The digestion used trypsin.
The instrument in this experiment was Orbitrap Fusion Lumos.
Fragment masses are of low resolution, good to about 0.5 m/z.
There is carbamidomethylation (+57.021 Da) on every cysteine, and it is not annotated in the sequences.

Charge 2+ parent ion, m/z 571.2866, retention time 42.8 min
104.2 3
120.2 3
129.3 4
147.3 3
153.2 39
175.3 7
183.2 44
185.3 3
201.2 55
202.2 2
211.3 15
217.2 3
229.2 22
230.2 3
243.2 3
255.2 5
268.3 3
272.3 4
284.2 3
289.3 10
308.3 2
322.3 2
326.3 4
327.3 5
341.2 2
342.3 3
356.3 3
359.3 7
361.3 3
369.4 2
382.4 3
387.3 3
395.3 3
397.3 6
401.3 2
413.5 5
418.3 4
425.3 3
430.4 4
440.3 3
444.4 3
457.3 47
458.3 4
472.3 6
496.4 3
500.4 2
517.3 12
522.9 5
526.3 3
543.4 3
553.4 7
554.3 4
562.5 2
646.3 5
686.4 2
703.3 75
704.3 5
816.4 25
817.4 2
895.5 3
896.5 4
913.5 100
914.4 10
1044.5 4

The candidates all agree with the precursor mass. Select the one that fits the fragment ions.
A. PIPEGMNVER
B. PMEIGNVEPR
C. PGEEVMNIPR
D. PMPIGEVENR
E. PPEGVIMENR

PMPIGEVENR, listed as D.

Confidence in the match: 0.99
Assignments:
104.2 imm M
175.3 y1
201.2 a2
211.3 b2-H2O
229.2 b2
289.3 y2
308.3 b3-H2O
326.3 b3
418.3 y3
457.3 y8++
496.4 b5
517.3 y4
646.3 y5
686.4 y6-NH3
703.3 y6
704.3 y6 isotope
816.4 y7
817.4 y7 isotope
895.5 y8-H2O
896.5 y8-NH3
913.5 y8
914.4 y8 isotope
1044.5 y9